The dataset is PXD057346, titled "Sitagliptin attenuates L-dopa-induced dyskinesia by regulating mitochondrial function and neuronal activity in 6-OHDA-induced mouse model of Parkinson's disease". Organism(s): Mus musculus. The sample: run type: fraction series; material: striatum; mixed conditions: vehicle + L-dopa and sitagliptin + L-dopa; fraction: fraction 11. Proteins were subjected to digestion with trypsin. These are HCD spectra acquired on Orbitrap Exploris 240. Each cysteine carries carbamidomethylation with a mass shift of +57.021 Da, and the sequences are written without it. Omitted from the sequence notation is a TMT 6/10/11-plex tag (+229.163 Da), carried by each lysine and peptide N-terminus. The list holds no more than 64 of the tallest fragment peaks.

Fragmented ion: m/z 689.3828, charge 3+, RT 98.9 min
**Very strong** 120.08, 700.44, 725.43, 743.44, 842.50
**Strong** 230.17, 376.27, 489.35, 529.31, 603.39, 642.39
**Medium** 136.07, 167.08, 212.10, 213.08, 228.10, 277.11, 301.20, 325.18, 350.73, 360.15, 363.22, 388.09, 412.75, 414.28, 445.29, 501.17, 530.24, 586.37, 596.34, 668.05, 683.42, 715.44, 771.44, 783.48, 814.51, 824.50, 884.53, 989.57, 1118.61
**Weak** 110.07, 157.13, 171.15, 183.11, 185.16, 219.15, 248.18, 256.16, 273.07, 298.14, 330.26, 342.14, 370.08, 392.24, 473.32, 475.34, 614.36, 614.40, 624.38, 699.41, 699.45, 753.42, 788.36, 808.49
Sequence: AIDLTVFETM(+15.99)PNLK, 99%
PTMs: oxidation on M10
Precursor mass error: -13.0 ppm
Matched intensity: 79%
Taxon: Mus musculus
Observed mass: 2065.127 Da
Order not fixed by the main ion series: T9-M10
Ions assigned: 376.27 [y1] | 489.35 [y2] | 603.39 [y3] | 700.44 [y4] | 350.73 [y4(2+)] | 301.20 [b1] | 414.28 [b2] | 529.31 [b3] | 642.39 [b4] | 743.44 [b5] | 842.50 [b6] | 989.57 [b7] | 1118.61 [b8] | 586.37 [y3-NH3] | 683.42 [y4-NH3] | 783.48 [y5-CH4SO] | 884.53 [y6-CH4SO] | 624.38 [b4-H2O] | 725.43 [b5-H2O] | 824.50 [b6-H2O] | 614.40 [a4] | 715.44 [a5] | 814.51 [a6] | 668.05 [precursor-CH4SO(3+)] | 212.10 [internal PN] | 277.11 [internal FE] | 325.18 [internal PNL] | 120.08 [imm F] | 230.17 [cleaved tag]